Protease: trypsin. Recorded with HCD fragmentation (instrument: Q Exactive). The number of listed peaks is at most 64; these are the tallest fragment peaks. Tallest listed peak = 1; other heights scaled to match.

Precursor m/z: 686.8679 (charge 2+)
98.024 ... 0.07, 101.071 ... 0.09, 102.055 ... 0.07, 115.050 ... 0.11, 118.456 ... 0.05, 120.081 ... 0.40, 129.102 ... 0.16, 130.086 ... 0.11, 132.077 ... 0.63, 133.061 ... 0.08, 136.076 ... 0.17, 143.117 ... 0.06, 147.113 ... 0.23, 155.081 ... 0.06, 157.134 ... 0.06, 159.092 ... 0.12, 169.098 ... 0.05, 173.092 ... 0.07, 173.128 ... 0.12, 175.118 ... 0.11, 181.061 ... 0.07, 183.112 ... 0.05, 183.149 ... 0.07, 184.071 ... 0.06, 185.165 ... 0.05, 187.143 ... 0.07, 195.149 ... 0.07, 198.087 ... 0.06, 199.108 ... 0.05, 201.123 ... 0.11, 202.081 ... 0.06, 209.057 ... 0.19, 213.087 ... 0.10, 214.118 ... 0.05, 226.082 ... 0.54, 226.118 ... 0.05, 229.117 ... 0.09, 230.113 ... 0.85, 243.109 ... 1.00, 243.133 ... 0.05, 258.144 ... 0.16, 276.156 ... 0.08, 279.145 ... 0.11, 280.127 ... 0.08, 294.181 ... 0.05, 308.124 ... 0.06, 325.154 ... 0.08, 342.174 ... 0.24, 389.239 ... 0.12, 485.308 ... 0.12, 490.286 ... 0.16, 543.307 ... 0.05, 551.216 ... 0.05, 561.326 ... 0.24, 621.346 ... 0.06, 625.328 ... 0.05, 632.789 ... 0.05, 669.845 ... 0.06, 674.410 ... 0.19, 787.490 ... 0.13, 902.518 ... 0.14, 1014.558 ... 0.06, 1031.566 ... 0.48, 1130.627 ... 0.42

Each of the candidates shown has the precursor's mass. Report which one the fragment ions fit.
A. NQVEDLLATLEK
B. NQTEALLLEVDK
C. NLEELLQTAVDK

Chosen: A (NQVEDLLATLEK). Matches (b and y ions) = 12 for A, 3 for B and 1 for C.

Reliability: high
Ion assignments: {"immonium Q": 101.071, "immonium E": 102.055, "y1-H2O": 129.102, "y1-NH3": 130.086, "y1": 147.113, "int. AT-H2O": 155.081, "int. AT": 173.092, "int. VE-CO": 201.123, "b2-NH3": 226.082, "int. VE": 229.117, "b2": 243.109, "int. LE": 243.133, "y2-H2O": 258.144, "y2": 276.156, "b3-NH3": 325.154, "b3": 342.174, "y3": 389.239, "y4": 490.286, "y5-H2O": 543.307, "y5": 561.326, "y6": 674.410, "y7": 787.490, "y8": 902.518, "y9": 1031.566, "y10": 1130.627}